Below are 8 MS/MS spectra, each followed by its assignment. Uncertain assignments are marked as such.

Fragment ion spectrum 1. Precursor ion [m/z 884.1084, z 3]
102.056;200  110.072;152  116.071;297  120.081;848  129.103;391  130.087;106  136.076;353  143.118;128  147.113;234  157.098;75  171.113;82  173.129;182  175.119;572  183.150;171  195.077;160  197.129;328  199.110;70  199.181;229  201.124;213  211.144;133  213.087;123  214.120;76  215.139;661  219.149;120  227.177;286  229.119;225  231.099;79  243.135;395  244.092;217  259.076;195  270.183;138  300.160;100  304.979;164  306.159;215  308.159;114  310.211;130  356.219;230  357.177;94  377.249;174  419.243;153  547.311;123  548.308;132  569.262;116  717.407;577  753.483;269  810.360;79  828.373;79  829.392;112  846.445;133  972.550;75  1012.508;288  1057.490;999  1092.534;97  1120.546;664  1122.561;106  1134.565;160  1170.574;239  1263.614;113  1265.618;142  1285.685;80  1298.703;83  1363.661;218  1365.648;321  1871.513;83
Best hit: unidentified

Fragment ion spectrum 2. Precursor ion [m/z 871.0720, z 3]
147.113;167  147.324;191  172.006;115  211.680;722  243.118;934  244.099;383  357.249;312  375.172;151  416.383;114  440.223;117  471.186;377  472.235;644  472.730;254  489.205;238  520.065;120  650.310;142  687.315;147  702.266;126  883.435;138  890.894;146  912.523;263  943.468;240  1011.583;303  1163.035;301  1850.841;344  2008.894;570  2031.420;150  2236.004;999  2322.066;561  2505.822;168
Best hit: not identified

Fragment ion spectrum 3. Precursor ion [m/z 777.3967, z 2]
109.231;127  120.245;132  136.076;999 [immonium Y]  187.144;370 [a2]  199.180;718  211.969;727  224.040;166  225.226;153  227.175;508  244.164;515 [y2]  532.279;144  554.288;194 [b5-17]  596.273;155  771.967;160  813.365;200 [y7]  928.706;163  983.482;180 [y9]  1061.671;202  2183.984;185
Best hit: TLQDIAVAYGYDPK - tentative, 60%; alternatively something unlisted - tentative, 40%

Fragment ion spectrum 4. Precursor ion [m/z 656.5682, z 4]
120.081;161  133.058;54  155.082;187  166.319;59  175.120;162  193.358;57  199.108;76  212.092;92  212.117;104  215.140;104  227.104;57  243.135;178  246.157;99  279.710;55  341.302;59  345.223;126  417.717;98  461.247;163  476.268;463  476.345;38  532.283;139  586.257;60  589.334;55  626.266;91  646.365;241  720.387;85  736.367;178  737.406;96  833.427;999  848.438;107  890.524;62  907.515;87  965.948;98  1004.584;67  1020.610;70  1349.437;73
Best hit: unknown

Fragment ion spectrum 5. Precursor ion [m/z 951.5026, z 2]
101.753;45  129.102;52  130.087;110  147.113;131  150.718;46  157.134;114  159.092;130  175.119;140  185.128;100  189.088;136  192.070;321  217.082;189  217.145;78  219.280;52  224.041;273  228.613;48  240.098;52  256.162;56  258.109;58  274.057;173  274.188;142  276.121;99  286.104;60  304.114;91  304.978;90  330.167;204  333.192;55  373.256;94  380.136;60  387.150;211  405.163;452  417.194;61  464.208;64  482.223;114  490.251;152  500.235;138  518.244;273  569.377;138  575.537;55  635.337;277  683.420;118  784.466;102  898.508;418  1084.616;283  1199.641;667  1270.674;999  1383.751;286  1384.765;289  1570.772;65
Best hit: unassigned

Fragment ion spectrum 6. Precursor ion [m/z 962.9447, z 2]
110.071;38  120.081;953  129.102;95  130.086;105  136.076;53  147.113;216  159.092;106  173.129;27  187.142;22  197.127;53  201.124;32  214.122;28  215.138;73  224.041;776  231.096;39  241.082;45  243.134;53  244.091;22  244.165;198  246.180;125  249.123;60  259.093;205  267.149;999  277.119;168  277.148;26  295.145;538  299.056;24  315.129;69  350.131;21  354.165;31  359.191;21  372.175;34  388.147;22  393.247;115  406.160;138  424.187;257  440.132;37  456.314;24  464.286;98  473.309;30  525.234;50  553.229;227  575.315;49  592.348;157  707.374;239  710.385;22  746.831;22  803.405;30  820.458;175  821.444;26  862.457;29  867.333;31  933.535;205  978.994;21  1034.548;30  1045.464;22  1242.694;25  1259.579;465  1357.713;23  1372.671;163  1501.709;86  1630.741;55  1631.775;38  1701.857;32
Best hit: unknown

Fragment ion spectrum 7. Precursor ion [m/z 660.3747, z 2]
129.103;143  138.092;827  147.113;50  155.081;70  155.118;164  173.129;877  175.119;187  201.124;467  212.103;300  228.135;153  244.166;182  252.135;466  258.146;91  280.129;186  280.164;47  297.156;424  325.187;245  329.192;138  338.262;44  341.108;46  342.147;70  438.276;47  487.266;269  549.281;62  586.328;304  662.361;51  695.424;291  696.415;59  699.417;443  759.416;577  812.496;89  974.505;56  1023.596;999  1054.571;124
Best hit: unidentified

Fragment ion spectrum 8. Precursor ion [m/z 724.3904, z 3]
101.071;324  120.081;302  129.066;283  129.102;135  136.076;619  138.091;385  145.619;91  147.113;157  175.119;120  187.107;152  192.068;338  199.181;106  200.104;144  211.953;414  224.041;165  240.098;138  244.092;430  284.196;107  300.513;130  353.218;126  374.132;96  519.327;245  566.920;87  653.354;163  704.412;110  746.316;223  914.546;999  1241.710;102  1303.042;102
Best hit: not identified

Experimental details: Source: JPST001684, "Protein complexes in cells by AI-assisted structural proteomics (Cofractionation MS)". organism=Bacillus subtilis subsp. subtilis str. 168. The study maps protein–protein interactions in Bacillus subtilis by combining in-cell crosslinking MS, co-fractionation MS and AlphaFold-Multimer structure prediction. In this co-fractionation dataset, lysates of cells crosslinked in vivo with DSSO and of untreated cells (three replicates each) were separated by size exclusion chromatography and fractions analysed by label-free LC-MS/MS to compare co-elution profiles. The peptides come from proteins digested with trypsin. The mass spectrometer used for acquisition was Q Exactive.